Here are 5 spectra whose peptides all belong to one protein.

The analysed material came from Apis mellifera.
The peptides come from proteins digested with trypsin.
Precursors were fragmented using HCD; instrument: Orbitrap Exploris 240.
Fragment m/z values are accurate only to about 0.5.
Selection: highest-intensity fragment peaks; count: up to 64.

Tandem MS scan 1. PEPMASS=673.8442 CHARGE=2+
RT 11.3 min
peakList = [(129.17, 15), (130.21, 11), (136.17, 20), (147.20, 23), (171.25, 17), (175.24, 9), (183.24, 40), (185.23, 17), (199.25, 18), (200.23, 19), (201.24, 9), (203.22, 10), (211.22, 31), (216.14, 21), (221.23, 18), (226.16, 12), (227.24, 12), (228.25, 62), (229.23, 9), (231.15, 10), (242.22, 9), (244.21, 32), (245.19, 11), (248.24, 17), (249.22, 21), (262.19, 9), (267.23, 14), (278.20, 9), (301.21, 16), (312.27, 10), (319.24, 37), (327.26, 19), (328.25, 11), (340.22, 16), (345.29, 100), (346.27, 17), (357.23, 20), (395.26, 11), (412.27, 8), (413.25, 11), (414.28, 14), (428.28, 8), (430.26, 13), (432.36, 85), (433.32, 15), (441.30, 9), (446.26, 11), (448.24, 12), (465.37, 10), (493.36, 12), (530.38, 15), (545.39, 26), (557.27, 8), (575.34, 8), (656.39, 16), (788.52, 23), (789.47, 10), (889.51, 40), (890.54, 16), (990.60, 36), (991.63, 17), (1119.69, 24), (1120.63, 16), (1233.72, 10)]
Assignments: 147.20 y1 | 248.24 y2 | 345.29 y3 | 432.36 y4 | 545.39 y5 | 788.52 y7 | 889.51 y8 | 990.60 y9 | 1119.69 y10 | 1233.72 y11 | 228.25 b2 | 357.23 b3 | 129.17 y1-H2O | 327.26 y3-H2O | 414.28 y4-H2O | 211.22 b2-NH3 | 340.22 b3-NH3 | 441.30 b4-NH3 | 656.39 b6-NH3 | 200.23 a2 | 430.26 a4 | 433.32 y4 13C | 789.47 y7 13C | 890.54 y8 13C | 991.63 y9 13C | 1120.63 y10 13C
Call: LNETTNEISPTK
Estimated confidence: 99%

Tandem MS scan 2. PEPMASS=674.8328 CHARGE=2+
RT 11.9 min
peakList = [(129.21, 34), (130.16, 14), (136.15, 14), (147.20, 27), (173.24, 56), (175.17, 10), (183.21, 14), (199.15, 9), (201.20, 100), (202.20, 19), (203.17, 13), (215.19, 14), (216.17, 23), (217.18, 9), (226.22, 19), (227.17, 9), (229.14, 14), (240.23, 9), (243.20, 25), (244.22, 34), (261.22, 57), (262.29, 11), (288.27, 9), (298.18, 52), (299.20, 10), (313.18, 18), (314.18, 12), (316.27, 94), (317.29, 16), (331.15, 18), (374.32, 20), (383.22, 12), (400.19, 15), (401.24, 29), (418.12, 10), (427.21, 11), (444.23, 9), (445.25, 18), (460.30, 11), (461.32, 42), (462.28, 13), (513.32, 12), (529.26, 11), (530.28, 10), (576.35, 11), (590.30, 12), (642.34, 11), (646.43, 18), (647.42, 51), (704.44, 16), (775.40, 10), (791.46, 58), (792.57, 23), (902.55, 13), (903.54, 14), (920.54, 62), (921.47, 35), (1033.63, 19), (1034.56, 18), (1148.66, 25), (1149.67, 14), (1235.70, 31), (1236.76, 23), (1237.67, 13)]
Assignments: 147.20 y1 | 261.22 y2 | 374.32 y3 | 461.32 y4 | 590.30 y5 | 704.44 y6 | 791.46 y7 | 920.54 y8 | 1033.63 y9 | 1148.66 y10 | 1235.70 y11 | 201.20 b2 | 316.27 b3 | 129.21 y1-H2O | 243.20 y2-H2O | 244.22 y2-NH3 | 183.21 b2-H2O | 298.18 b3-H2O | 173.24 a2 | 288.27 a3 | 401.24 a4 | 462.28 y4 13C | 792.57 y7 13C | 921.47 y8 13C | 1149.67 y10 13C | 1236.76 y11 13C
Call: ISDIESNESINK
Estimated confidence: 99%

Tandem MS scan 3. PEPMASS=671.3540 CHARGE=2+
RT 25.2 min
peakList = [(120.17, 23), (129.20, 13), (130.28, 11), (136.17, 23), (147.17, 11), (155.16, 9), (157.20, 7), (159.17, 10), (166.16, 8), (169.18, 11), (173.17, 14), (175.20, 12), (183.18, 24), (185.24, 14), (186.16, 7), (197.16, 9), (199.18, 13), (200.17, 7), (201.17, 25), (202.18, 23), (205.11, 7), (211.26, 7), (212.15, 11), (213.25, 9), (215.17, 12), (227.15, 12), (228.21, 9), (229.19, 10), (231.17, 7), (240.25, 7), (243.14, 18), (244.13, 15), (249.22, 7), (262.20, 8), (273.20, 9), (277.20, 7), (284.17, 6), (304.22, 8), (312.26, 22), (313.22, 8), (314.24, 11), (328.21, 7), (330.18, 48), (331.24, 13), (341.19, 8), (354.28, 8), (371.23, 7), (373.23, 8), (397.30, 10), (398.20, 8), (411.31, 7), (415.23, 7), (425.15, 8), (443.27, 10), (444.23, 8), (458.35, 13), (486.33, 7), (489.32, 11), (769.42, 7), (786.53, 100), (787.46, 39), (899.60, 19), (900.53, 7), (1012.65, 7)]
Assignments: 175.20 y1 | 489.32 y4 | 786.53 y7 | 899.60 y8 | 1012.65 y9 | 201.17 b2 | 330.18 b3 | 443.27 b4 | 157.20 y1-H2O | 769.42 y7-NH3 | 183.18 b2-H2O | 312.26 b3-H2O | 173.17 a2 | 415.23 a4 | 787.46 y7 13C | 900.53 y8 13C
Call: EAEILPAESLNR
Estimated confidence: 99%

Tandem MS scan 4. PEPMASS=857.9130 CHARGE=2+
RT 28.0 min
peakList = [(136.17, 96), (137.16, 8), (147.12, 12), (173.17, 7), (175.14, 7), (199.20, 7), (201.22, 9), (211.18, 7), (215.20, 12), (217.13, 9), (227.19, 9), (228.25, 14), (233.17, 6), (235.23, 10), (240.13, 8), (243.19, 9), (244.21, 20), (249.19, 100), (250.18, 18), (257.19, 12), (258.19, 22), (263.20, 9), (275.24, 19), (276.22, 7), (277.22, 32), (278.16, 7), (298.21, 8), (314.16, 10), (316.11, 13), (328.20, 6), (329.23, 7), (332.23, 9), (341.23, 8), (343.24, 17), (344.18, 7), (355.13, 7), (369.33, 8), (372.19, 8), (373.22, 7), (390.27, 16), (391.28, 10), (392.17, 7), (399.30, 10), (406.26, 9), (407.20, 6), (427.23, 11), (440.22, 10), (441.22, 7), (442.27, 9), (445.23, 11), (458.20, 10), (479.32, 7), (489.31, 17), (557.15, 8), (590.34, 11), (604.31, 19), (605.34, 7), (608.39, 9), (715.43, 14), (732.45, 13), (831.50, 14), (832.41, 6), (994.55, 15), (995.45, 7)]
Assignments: 147.12 y1 | 275.24 y2 | 390.27 y3 | 489.31 y4 | 604.31 y5 | 732.45 y6 | 831.50 y7 | 994.55 y8 | 277.22 b2 | 406.26 b3 | 608.39 b5 | 257.19 y2-H2O | 258.19 y2-NH3 | 372.19 y3-H2O | 715.43 y6-NH3 | 590.34 b5-H2O | 249.19 a2 | 605.34 y5 13C | 832.41 y7 13C | 995.45 y8 13C
Call: YLESDIYVQDVDQK
Estimated confidence: 99%

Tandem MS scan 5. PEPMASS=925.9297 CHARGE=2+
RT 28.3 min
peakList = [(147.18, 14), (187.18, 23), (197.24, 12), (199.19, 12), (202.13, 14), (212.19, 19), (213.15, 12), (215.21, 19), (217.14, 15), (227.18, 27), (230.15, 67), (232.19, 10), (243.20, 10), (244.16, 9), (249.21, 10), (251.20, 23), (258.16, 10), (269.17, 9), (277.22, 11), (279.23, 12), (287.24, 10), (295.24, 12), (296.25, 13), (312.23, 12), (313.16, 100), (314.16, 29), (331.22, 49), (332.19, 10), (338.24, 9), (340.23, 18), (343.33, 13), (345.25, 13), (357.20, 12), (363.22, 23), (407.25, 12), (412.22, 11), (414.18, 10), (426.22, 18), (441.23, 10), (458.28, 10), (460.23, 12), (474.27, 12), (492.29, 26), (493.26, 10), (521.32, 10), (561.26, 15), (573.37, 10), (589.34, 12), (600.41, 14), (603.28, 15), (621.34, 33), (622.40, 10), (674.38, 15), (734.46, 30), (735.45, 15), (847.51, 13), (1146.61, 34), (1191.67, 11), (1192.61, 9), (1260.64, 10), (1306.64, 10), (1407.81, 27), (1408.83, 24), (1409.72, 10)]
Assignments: 147.18 y1 | 363.22 y3 | 492.29 y4 | 621.34 y5 | 734.46 y6 | 847.51 y7 | 1191.67 y10 | 1306.64 y11 | 1407.81 y12 | 230.15 b2 | 331.22 b3 | 258.16 y2-H2O | 345.25 y3-H2O | 474.27 y4-H2O | 603.28 y5-H2O | 212.19 b2-H2O | 313.16 b3-H2O | 426.22 b4-H2O | 202.13 a2 | 493.26 y4 13C | 622.40 y5 13C | 735.45 y6 13C | 1192.61 y10 13C | 1408.83 y12 13C
Call: NDTITDTNEIIEESEK
Estimated confidence: 99%

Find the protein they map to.
Uncharacterized protein LOC551566 (LOC551566, A0A7M7L9E6).